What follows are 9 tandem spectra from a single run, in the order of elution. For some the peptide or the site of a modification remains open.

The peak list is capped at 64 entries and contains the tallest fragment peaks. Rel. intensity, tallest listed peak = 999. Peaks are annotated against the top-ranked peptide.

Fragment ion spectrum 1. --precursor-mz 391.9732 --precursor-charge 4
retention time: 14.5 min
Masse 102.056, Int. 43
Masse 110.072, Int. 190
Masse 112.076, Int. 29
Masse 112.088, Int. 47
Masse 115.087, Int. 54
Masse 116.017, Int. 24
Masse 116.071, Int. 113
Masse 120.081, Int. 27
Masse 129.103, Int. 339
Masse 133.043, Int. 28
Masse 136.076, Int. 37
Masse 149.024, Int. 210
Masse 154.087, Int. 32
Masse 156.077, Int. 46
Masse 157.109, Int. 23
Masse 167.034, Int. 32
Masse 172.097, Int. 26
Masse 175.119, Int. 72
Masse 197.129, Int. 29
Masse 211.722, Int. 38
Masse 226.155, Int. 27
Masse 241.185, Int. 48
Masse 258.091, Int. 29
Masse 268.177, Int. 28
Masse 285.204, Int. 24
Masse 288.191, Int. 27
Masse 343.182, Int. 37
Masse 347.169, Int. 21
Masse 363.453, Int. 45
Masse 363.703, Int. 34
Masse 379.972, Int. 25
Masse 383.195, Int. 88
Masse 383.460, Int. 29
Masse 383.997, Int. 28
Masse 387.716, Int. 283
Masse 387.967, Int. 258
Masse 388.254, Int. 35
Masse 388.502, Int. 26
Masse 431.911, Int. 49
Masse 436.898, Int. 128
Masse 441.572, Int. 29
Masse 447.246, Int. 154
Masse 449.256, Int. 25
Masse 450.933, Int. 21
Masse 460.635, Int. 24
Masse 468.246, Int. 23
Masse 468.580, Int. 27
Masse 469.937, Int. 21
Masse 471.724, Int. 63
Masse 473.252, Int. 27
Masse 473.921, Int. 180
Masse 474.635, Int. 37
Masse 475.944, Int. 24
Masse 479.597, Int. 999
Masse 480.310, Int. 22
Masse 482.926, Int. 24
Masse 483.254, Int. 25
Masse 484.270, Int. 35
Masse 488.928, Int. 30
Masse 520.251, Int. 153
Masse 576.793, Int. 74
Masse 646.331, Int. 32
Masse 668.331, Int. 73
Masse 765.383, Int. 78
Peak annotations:
  116.071 y1 +P
  343.182 y5^2
  471.724 y7^2 +C(cam)P
  520.251 y8^2 +P
  347.169 y8^3
  576.793 y9^2 +L
  436.898 y10^3 +R
  479.597 y11^3 +K
  129.103 b2^2 +KK
  258.091 y2-H2O
  668.331 y5-NH3
  765.383 y6-NH3
  383.195 y6-NH3^2
  646.331 y10-NH3^2
  387.716 precursor-NH3^4
  285.204 internal KR
  112.088 R-NH3 immonium
  133.043 C(cam) immonium
  387.967 precursor-NH3^4 13C
Top hit: KKRLPC(cam)PPRRC(cam)P [possible]; KKRIPC(cam)PPRRC(cam)P [possible]
Mass alone cannot separate the I and L versions.
Observed mass: 1563.864 Da

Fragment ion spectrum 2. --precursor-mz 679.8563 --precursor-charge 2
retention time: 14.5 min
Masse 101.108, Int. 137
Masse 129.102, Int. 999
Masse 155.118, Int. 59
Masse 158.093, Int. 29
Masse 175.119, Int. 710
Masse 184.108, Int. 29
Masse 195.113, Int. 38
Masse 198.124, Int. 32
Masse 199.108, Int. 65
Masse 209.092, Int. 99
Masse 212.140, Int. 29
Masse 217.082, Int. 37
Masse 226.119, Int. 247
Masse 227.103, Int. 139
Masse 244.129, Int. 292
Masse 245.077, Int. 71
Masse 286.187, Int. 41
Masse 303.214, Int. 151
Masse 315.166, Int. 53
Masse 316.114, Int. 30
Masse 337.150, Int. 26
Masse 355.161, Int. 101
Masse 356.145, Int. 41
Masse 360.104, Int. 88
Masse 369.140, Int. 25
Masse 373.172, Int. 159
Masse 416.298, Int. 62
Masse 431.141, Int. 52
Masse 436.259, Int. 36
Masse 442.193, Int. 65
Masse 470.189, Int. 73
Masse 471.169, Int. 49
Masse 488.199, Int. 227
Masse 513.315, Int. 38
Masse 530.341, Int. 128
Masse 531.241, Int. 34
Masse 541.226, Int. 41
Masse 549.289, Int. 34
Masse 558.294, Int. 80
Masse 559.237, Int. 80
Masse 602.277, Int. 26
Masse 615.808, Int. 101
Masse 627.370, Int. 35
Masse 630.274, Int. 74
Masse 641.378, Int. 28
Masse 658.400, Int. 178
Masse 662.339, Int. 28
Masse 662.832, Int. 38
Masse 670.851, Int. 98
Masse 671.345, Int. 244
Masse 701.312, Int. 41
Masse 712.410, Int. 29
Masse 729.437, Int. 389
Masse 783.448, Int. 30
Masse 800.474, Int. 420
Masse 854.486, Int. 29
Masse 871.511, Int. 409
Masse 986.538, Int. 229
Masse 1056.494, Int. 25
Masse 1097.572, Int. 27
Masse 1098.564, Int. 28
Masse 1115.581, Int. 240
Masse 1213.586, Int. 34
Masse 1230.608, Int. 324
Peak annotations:
  175.119 y1 +R
  303.214 y2 +K
  416.298 y3 +I
  530.341 y4 +N
  658.400 y5 +Q
  729.437 y6 +A
  800.474 y7 +A
  871.511 y8 +A
  436.259 y8^2
  986.538 y9 +D
  1115.581 y10 +E
  558.294 y10^2
  1230.608 y11 +D
  615.808 y11^2
  244.129 b2 +KD
  373.172 b3 +E
  488.199 b4 +D
  559.237 b5 +A
  630.274 b6 +A
  701.312 b7 +A
  1056.494 b10 +QNI
  158.093 y1-NH3
  286.187 y2-NH3
  513.315 y4-NH3
  641.378 y5-NH3
  712.410 y6-NH3
  783.448 y7-NH3
  854.486 y8-NH3
  1097.572 y10-H2O
  1098.564 y10-NH3
  549.289 y10-H2O^2
  1213.586 y11-NH3
  226.119 b2-H2O
  227.103 b2-NH3
  355.161 b3-H2O
  356.145 b3-NH3
  470.189 b4-H2O
  471.169 b4-NH3
  541.226 b5-H2O
  101.108 a1
  531.241 a5
  602.277 a6
  670.851 precursor-H2O^2
  671.345 precursor-NH3^2
  217.082 internal DE-CO
  245.077 internal DE
  316.114 internal EDA
  360.104 internal DED
  431.141 internal DEDA
Top hit: KDEDAAAQNIKR [confident]
Observed mass: 1357.698 Da

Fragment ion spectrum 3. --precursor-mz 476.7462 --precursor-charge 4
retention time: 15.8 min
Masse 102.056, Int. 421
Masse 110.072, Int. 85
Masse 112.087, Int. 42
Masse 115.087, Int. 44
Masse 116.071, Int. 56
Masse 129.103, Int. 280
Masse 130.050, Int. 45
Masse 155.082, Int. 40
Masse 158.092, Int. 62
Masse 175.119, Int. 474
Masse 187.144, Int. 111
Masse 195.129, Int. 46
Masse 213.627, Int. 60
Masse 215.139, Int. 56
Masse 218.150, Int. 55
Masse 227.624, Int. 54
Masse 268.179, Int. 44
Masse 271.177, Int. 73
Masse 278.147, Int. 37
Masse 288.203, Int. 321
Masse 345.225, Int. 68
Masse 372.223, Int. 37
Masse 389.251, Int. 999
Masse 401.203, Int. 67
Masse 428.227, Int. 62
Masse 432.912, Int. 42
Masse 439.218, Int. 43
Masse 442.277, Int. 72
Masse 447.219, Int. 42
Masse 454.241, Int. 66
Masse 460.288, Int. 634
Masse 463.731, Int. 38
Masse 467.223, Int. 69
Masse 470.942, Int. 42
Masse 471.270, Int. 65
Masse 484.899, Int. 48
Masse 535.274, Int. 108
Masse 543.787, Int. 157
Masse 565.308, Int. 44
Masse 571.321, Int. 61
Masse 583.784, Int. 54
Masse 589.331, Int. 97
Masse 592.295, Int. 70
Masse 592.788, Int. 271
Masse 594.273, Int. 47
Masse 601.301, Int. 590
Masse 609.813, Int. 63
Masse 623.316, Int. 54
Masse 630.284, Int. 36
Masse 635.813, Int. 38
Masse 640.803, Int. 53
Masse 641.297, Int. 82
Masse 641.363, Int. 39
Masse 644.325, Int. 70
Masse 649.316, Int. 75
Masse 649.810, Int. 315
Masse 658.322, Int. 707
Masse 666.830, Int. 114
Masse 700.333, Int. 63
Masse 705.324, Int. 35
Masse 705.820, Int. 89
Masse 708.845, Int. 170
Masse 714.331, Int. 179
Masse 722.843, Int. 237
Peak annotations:
  175.119 y1 +R
  288.203 y2 +I
  389.251 y3 +T
  195.129 y3^2
  460.288 y4 +A
  589.331 y5 +E
  467.223 y8^2 +DDN
  623.316 y11^2 +GRV
  666.830 y12^2 +S
  471.270 b4
  543.787 b10^2
  601.301 b11^2 +D
  401.203 b11^3
  658.322 b12^2 +N
  439.218 b12^3
  722.843 b13^2 +E
  158.092 y1-NH3
  271.177 y2-NH3
  372.223 y3-NH3
  442.277 y4-H2O
  571.321 y5-H2O
  708.845 y13-NH3^2
  268.179 b2-NH3
  454.241 b4-NH3
  227.624 b4-NH3^2
  278.147 b5-NH3^2
  428.227 b8-NH3^2
  535.274 b10-NH3^2
  592.295 b11-H2O^2
  592.788 b11-NH3^2
  649.316 b12-H2O^2
  649.810 b12-NH3^2
  714.331 b13-NH3^2
  187.144 internal TI-CO
  215.139 internal TI
  102.056 E immonium
  112.087 R-NH3 immonium
Top hit: KRGETSGRVDDNEATIR [confident]
Observed mass: 1902.956 Da

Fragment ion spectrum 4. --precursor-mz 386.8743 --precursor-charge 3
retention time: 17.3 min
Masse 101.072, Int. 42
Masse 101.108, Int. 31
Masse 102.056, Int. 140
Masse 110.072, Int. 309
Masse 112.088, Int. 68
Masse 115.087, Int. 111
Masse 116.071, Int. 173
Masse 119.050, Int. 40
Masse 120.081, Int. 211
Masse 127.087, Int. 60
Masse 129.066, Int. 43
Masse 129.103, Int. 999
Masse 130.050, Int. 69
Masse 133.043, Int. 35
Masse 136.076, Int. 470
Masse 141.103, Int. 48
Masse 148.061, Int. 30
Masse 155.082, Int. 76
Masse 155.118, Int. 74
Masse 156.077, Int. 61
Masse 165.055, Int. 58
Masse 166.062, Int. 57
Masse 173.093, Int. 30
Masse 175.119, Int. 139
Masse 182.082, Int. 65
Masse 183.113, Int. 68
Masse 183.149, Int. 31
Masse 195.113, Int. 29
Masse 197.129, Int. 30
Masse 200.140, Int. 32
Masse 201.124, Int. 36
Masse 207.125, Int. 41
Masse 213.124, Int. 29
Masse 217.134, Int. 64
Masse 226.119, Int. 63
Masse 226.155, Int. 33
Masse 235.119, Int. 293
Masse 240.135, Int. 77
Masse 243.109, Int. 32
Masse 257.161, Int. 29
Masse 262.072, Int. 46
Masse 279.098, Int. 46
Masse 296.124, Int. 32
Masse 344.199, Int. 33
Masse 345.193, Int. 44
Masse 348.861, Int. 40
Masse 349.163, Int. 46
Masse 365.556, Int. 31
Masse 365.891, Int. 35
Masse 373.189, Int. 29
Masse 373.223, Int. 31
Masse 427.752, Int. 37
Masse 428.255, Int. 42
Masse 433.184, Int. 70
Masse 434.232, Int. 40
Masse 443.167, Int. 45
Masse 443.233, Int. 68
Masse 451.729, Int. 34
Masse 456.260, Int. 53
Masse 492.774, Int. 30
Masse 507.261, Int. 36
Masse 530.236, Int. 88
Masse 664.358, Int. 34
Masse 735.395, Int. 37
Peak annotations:
  182.082 y1 +Y
  296.124 y2 +N
  433.184 y3 +H
  530.236 y4 +P
  451.729 y7^2 +PFK
  200.140 b2 +KA
  257.161 b3 +G
  279.098 y2-NH3
  183.113 b2-NH3
  240.135 b3-NH3
  101.108 a1
  226.119 internal AGP
  349.163 internal PHN
  373.189 internal AGPF
  373.223 internal PFK
  110.072 H immonium
  120.081 F immonium
  136.076 Y immonium
Top hit: KAGPFKPHNY [confident]
Observed mass: 1157.601 Da

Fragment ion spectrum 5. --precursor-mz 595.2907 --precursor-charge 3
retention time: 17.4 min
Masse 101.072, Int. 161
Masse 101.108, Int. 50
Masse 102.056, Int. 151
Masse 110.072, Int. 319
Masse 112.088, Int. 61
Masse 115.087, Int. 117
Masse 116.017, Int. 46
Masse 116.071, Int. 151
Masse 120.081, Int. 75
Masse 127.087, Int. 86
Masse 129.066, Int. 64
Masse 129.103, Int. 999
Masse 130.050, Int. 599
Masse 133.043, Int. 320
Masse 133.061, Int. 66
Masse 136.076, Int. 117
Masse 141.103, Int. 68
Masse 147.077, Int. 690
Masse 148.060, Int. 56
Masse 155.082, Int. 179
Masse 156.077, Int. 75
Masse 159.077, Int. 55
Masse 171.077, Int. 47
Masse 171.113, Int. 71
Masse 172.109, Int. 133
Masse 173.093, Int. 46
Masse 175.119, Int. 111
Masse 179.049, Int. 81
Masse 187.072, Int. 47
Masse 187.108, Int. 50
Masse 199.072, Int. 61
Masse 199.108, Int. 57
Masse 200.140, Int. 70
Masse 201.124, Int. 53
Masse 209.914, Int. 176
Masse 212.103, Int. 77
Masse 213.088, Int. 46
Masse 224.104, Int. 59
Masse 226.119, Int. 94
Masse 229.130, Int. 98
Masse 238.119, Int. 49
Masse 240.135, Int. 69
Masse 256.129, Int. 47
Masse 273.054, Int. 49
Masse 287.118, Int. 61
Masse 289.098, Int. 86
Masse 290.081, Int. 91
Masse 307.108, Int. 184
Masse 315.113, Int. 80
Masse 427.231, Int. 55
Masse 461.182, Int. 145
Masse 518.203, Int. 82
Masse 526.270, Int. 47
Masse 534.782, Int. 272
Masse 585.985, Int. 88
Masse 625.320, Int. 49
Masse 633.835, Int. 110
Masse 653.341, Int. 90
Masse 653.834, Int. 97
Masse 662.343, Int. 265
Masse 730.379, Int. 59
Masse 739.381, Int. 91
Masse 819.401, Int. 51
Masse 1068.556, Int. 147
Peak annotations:
  147.077 y1 +Q
  307.108 y2 +C(cam)
  461.182 y4 +PG
  518.203 y5 +G
  1068.556 b9
  534.782 b9^2
  633.835 b11^2 +PT
  662.343 b12^2 +G
  739.381 b14^2 +PG
  819.401 b15^2 +C(cam)
  129.066 y1-H2O
  130.050 y1-NH3
  289.098 y2-H2O
  290.081 y2-NH3
  226.119 b2-NH3
  526.270 b9-NH3^2
  625.320 b11-NH3^2
  653.341 b12-H2O^2
  653.834 b12-NH3^2
  730.379 b14-H2O^2
  101.108 a1
  212.103 internal GPG
  238.119 internal PTG-H2O
  256.129 internal PTG
  315.113 internal PGC(cam)
  101.072 Q immonium
  112.088 R-NH3 immonium
  133.043 C(cam) immonium
Top hit: KNQGRLQQDPTGPGC(cam)Q [probable]
Protein: WSC domain-containing protein (BOX15_Mlig030891g1, A0A267E7G2) | Observed mass: 1782.850 Da

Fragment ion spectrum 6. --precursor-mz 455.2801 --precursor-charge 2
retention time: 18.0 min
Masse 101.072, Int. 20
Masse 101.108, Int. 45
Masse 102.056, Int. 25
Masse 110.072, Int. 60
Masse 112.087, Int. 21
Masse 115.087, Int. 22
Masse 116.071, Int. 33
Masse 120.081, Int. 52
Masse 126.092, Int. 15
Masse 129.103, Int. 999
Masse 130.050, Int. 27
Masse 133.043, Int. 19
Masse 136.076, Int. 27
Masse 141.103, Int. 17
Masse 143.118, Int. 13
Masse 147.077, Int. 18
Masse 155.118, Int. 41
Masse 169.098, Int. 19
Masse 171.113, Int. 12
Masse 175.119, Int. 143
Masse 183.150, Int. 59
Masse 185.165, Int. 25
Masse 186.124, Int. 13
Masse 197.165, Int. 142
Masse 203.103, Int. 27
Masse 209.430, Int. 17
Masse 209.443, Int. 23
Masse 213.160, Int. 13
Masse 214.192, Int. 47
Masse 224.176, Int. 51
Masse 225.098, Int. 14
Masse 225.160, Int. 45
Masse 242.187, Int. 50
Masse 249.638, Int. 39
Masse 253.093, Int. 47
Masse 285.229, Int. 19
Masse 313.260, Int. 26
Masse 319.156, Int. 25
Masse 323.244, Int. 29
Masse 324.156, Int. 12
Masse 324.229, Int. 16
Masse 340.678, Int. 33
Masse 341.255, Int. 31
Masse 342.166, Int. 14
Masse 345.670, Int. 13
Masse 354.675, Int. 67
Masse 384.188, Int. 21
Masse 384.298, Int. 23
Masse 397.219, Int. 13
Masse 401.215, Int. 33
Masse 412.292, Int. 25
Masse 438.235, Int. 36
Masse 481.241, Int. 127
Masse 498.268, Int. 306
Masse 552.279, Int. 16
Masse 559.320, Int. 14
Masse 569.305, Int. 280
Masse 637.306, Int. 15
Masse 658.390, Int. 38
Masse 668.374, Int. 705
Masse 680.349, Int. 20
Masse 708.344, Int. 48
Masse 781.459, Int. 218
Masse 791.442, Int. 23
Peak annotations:
  175.119 y1 +R
  401.215 y3 +PE
  498.268 y4 +P
  249.638 y4^2
  569.305 y5 +A
  668.374 y6 +V
  781.459 y7 +I
  242.187 b2 +KI
  341.255 b3 +V
  412.292 b4 +A
  384.188 y3-NH3
  481.241 y4-NH3
  552.279 y5-NH3
  224.176 b2-H2O
  225.160 b2-NH3
  323.244 b3-H2O
  324.229 b3-NH3
  101.108 a1
  214.192 a2
  313.260 a3
  384.298 a4
  141.103 internal AP-CO
  143.118 internal VA-CO
  169.098 internal AP
  171.113 internal VA
  185.165 internal IV-CO
  213.160 internal IV
  324.156 internal PPE
  102.056 E immonium
  112.087 R-NH3 immonium
Top hit: KIVAPPER [confident]
Observed mass: 908.546 Da

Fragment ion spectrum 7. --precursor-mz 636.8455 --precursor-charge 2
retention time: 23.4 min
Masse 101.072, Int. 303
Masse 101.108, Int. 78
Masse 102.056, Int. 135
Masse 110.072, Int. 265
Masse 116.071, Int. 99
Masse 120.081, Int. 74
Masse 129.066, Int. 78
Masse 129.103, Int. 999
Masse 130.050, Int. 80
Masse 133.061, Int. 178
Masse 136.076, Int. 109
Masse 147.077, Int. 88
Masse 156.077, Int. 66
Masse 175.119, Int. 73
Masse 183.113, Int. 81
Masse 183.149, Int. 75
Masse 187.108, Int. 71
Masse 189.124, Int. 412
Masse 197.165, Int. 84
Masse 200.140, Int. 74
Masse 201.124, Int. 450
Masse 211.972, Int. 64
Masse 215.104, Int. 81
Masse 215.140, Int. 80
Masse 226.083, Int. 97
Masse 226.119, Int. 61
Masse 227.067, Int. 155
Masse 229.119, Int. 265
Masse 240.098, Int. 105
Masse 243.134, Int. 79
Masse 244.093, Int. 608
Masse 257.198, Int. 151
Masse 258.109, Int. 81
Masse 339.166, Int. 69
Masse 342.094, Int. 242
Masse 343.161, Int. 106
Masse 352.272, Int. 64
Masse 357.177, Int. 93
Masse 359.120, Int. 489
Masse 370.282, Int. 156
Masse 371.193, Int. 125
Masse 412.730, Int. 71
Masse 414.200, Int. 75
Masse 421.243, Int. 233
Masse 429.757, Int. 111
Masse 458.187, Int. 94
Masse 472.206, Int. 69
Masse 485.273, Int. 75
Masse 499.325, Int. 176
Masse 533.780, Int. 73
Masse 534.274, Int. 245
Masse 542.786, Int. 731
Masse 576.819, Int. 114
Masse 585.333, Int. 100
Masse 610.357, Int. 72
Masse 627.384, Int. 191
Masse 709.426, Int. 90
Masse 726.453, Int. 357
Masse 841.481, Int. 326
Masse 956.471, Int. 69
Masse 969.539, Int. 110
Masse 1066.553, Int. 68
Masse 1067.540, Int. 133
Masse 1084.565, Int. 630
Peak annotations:
  189.124 y2 +LG
  257.198 b2 +KK
  370.282 b3 +L
  499.325 b4 +E
  627.384 b5 +Q
  726.453 b6 +V
  841.481 b7 +D
  421.243 b7^2
  969.539 b8 +Q
  485.273 b8^2
  1084.565 b9 +D
  542.786 b9^2
  414.200 y4-H2O
  352.272 b3-H2O
  610.357 b5-NH3
  709.426 b6-NH3
  412.730 b7-NH3^2
  1066.553 b9-H2O
  1067.540 b9-NH3
  533.780 b9-H2O^2
  534.274 b9-NH3^2
  101.108 a1
  187.108 internal VD-CO
  201.124 internal DL-CO
  215.104 internal VD
  215.140 internal LE-CO
  229.119 internal DL
  240.098 internal EQ-H2O
  243.134 internal LE
  244.093 internal DQ
  258.109 internal EQ
  339.166 internal EQV-H2O
  343.161 internal QVD
  357.177 internal EQV
  359.120 internal DQD
  371.193 internal LEQ
  458.187 internal VDQD
  472.206 internal EQVD
  101.072 Q immonium
  102.056 E immonium
Top hit: KKLEQVDQDLG [confident]
Observed mass: 1271.676 Da

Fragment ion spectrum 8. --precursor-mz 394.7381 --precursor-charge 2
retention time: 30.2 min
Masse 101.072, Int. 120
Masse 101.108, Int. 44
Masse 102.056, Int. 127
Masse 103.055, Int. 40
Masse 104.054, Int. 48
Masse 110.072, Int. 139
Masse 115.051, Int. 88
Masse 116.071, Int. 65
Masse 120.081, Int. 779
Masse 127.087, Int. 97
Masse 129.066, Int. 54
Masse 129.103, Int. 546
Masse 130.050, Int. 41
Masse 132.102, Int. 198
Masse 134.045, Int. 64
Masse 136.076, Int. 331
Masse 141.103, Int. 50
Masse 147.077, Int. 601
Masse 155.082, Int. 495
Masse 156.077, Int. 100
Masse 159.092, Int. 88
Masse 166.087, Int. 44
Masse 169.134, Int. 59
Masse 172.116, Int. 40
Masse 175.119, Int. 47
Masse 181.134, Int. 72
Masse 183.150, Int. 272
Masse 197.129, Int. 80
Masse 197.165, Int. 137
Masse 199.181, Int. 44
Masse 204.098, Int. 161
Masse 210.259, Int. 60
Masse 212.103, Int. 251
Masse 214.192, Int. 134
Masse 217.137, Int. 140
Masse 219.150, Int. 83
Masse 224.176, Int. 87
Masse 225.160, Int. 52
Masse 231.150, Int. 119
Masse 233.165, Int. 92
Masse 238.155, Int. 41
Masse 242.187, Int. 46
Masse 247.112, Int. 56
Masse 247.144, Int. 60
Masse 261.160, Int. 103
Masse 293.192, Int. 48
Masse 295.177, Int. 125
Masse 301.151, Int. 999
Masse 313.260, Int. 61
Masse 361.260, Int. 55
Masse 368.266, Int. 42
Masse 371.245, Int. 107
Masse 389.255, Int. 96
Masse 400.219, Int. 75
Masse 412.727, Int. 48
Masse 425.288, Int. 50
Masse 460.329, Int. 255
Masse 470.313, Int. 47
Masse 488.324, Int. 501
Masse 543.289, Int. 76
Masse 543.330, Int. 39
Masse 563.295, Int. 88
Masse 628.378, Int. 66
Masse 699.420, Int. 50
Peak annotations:
  147.077 y2 +GA
  204.098 y3 +G
  301.151 y4 +P
  400.219 y5 +V
  242.187 b2 +KI
  389.255 b3 +F
  488.324 b4 +V
  293.192 b5^2 +P
  699.420 b7 +GG
  129.066 y2-H2O
  224.176 b2-H2O
  225.160 b2-NH3
  371.245 b3-H2O
  470.313 b4-H2O
  101.108 a1
  214.192 a2
  361.260 a3
  460.329 a4
  115.051 internal GG
  127.087 internal PG-CO
  155.082 internal PG
  169.134 internal VP-CO
  197.129 internal VP
  212.103 internal PGG
  219.150 internal FV-CO
  233.165 internal IF-CO
  247.144 internal FV
  261.160 internal IF
  120.081 F immonium
Top hit: KIFVPGGA [confident]
Observed mass: 787.462 Da

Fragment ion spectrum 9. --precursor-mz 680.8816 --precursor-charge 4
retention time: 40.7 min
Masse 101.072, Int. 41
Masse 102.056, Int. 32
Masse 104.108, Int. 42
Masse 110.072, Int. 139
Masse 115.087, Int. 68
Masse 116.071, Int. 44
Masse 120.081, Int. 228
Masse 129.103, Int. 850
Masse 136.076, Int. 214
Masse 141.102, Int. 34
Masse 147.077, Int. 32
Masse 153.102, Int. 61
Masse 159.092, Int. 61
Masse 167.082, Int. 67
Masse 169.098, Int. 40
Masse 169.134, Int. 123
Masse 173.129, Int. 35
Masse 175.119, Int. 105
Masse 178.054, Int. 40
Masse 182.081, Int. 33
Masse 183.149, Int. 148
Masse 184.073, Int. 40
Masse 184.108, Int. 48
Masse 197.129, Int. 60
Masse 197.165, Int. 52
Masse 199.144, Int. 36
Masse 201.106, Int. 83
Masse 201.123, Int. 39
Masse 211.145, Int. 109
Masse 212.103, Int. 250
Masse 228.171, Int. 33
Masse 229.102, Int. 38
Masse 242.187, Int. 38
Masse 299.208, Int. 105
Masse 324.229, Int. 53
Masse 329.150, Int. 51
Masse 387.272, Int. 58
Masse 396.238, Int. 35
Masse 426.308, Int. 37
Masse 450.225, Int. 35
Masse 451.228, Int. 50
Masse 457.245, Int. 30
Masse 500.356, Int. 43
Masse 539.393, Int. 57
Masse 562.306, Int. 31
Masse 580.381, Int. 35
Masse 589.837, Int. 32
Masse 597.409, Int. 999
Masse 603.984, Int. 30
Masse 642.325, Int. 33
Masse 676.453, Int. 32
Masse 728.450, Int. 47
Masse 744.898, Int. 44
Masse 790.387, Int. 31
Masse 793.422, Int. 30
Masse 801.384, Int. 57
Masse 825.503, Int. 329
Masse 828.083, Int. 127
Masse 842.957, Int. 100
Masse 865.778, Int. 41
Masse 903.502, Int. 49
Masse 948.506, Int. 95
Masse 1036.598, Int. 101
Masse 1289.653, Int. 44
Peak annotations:
  175.119 y1 +R
  387.272 y3 +IV
  500.356 y4 +I
  597.409 y5 +P
  299.208 y5^2
  728.450 y6 +M
  825.503 y7 +P
  1036.598 y9 +PN
  228.171 b2 +KV
  426.308 b4 +VV
  539.393 b5 +I
  676.453 b6 +H
  1289.653 b11
  744.898 b13^2 +KA
  793.422 b14^2 +P
  842.957 b15^2 +V
  562.306 b15^3
  948.506 b17^2 +PN
  580.381 y5-NH3
  211.145 b2-NH3
  141.102 internal AP-CO
  169.098 internal AP
  169.134 internal PV-CO
  184.108 internal PN-CO
  197.129 internal PV
  199.144 internal VV
  201.106 internal PM-CO
  212.103 internal PN
  229.102 internal PM
  324.229 internal PII
  110.072 H immonium
  136.076 Y immonium
Top hit: KVVVIHDYDGYKAPVPNPMPIIVR [confident]
Observed mass: 2719.497 Da

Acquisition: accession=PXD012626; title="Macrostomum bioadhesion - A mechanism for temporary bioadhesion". Sample organism: Macrostomum lignano. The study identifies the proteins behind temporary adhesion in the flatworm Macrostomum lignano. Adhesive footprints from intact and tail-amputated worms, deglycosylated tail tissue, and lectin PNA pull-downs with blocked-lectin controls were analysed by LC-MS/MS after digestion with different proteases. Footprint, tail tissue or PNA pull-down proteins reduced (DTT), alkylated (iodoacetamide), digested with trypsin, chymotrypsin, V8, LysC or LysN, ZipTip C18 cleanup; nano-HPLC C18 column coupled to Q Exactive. Recorded for this sample: strain: DV1; material: tail tissue; extract: deglycosylated. For digestion, Lys-N was used. Fragmentation was carried out by HCD, with Q Exactive as the instrument.